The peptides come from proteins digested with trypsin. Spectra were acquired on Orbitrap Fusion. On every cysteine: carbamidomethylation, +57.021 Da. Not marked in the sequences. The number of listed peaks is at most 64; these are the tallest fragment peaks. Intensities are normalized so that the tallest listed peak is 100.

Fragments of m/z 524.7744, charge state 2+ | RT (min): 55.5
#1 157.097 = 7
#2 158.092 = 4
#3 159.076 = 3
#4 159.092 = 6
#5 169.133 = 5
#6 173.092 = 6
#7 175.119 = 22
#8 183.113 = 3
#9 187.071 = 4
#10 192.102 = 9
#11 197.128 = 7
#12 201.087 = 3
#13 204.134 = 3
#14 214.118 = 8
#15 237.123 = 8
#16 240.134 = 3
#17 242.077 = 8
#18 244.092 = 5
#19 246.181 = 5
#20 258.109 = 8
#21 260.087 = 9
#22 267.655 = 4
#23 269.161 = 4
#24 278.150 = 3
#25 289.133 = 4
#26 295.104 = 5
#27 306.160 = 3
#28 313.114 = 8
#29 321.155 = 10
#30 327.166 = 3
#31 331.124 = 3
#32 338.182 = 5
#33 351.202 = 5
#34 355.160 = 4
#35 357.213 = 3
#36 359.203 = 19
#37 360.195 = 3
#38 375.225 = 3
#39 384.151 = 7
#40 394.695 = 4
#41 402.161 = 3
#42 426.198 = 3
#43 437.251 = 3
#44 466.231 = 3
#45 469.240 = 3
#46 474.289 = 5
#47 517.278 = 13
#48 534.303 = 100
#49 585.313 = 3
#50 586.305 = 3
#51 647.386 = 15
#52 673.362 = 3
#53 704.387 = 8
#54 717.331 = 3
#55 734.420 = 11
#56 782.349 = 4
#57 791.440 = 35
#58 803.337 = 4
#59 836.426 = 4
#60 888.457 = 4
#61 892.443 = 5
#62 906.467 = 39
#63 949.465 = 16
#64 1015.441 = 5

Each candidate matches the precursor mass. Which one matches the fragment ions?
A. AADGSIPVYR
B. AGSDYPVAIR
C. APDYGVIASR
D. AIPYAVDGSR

Choose A, AADGSIPVYR. The matched b and y ions number 10 for A, 2 for B, 1 for C and 1 for D.

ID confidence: confident, 99%
Marked peaks: 158.092 -> y1-17, 159.076 -> internal AD-28, 169.133 -> internal PV-28, 175.119 -> y1, 187.071 -> internal AD, 197.128 -> internal PV, 242.077 -> internal DGS-18, 244.092 -> internal ADG, 258.109 -> b3, 260.087 -> internal DGS, 321.155 -> y2-17, 331.124 -> internal ADGS, 338.182 -> y2, 359.203 -> y6-17^2, 384.151 -> b5-18, 402.161 -> b5, 437.251 -> y3, 517.278 -> y4-17, 534.303 -> y4, 647.386 -> y5, 734.420 -> y6, 791.440 -> y7, 888.457 -> y8-18, 906.467 -> y8
Looks chimeric with: VGGMTEVEVK (2+, m/z 524.77): 157.097 -> b2, 214.118 -> b3, 246.181 -> y2, 375.225 -> y3, 474.289 -> y4, 704.387 -> y6, 892.443 -> y8, 949.465 -> y9